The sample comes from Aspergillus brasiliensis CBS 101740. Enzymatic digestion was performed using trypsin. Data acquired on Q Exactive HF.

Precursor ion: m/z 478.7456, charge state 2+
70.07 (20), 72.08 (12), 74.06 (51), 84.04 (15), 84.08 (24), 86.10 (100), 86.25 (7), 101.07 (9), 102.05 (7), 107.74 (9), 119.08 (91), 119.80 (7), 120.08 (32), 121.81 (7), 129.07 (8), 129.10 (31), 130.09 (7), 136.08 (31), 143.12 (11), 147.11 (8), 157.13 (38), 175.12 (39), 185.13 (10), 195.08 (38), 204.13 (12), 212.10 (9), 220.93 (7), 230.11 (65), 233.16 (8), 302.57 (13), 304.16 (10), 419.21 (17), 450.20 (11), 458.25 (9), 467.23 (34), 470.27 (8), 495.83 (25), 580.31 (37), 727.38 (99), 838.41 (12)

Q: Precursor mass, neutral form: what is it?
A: 955.477 Da, which is the difference m/z − 1.00728 multiplied by 2.

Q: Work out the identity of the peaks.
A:
* 175.12 = y1
* 304.16 = y2
* 467.23 = y3
* 580.31 = y4
* 727.38 = y5
* 230.11 = b2
* 450.20 = y3-17
* 838.41 = y6-17
* 419.21 = y6-18^2
* 212.10 = b2-18
* 74.06 = a1
* 84.04 = imm. E-18
* 86.10 = imm. L/I
* 101.07 = imm. Q
* 102.05 = imm. E
* 120.08 = imm. F
* 136.08 = imm. Y

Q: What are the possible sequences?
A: TQFLYER, 0.99